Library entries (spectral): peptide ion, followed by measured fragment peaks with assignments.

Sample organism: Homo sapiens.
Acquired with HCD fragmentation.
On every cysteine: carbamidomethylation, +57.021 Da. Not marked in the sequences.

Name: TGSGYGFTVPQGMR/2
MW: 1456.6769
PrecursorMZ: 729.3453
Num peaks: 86
110.072 1
120.082 7 Imm-F
129.103 4
131.082 2 a2
136.076 12 Imm-Y
145.061 1 internal GS
147.113 2
159.077 7 b2
159.091 1
173.129 4 internal TV-28
175.120 8 y1
187.072 1
193.098 2 internal GY-28
201.124 2 internal TV
207.114 1
221.093 1 internal GY
226.120 1 internal PQ
228.098 2 b3-18
246.109 5 b3
249.124 1 internal FT
257.127 1
267.110 2
272.174 1
277.118 4
278.115 1 internal GYG
285.119 8 b4-18
303.131 6 b4
308.126 1 internal SGY
320.126 1
337.150 3
347.134 1
363.181 4 y3
364.152 4
365.148 2 internal GSGY
376.161 2
387.199 1
402.178 1
403.163 2
405.171 1
420.190 6
421.175 2
430.172 2
438.200 16 a5
448.183 9 b5-18
466.194 8 b5
468.775 1
484.221 1
487.199 2
491.240 2 y4
505.203 7 b6-18
528.260 1
541.237 1
571.268 6 y5-17
572.265 1
588.294 100 y5
634.270 2
642.292 5 a7
652.277 7 b7-18
670.280 1 b7
678.721 2
687.364 25 y6
689.359 2
705.333 1
709.305 1
712.319 1
720.340 7 p-18(2+)
735.310 4
753.325 4 b8-18
770.439 1
788.411 51 y7
790.406 4
832.454 1
834.381 5
852.392 6 b9-18
907.453 2
935.478 23 y8
937.464 1
974.492 2 y9-18
992.500 83 y9
1015.536 1
1017.095 1
1089.532 4
1155.560 13 y10
1212.574 12 y11
1299.632 2 y12
1358.564 2
Certainty: 99%

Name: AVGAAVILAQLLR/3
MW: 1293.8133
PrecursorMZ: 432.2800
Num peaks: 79
111.682 3
129.065 4 internal GA
143.118 81 a2
144.108 2
145.031 11
155.081 11
157.133 6 internal LA-28
158.092 4 y1-17
169.086 2
170.117 18
171.113 24 b2
175.119 35 y1
179.212 2
179.642 2
183.076 2
183.113 3
185.128 4 internal LA
186.264 2
194.423 2
197.128 6
199.180 5 internal IL-28
200.103 42 internal AQ
208.953 33
210.950 42
212.947 3
227.128 5
227.174 3 internal IL
228.132 5 b3
231.857 2
239.174 4
242.149 4 internal QL
245.138 3
254.149 7
256.169 6
271.140 13
271.176 33 y2-17
282.180 3
284.009 3
288.202 19 y2
299.171 31 b4
305.985 3
312.941 6
313.186 17 internal LAQ
320.918 5
322.916 5
325.186 6
325.220 3
330.951 13
342.212 12 a5
345.972 3
353.219 13
362.026 5
367.234 4
370.207 40 b5
384.219 3
384.261 10 y3-17
398.239 6
401.287 37 y3
412.254 12
414.241 5
424.254 5
426.265 5
438.270 4
441.281 5 a6
451.251 4
469.275 23 b6
483.294 15
511.330 12 y4-18
512.322 18 y4-17
525.339 3
529.345 58 y4
582.354 6 b7
600.381 100 y5
713.464 63 y6
826.550 25 y7
829.651 3
925.616 4 y8
1102.555 4
1229.832 4
Certainty: 90%